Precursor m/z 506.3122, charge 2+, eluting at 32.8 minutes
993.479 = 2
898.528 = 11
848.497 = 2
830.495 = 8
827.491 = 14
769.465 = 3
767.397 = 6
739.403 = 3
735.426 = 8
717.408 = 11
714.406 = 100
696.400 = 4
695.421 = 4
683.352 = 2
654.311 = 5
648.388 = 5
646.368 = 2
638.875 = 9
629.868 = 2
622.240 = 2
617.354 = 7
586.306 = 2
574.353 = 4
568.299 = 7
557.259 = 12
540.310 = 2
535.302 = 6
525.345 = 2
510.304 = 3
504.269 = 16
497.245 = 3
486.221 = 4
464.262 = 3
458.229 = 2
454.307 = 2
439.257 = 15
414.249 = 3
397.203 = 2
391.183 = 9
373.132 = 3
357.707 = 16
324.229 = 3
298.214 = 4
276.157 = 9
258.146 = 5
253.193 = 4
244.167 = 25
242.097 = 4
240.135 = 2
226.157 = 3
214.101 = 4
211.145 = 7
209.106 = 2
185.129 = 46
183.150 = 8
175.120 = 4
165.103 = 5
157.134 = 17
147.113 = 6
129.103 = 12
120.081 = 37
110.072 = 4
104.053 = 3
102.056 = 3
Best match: IAIPILDEK (confidence 50%); else LAIPILDEK (confidence 50%)
Neutral mass: 1010.610 Da
Ions assigned for the leading candidate:
mz,ion
147.113,y1
276.157,y2
391.183,y3
504.269,y4
617.354,y5
714.406,y6
357.707,y6++
827.491,y7
414.249,y7++
898.528,y8
185.129,b2
298.214,b3
129.103,y1-H2O
258.146,y2-H2O
696.400,y6-H2O
157.134,a2
183.150,internal IP-CO
211.145,internal IP
324.229,internal IPI
439.257,internal PILD
568.299,internal PILDE
102.056,imm E

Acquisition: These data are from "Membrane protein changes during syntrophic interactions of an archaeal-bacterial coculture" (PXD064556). The study's record names Nitratidesulfovibrio vulgaris str. Hildenborough and Methanococcus maripaludis S2. Recorded for this sample: material: whole cells; medium: CCMA medium, anaerobic, 37 °C; time: stationary phase. Protease for the digest: trypsin. Instrument = Orbitrap Exploris 480; fragmentation = HCD.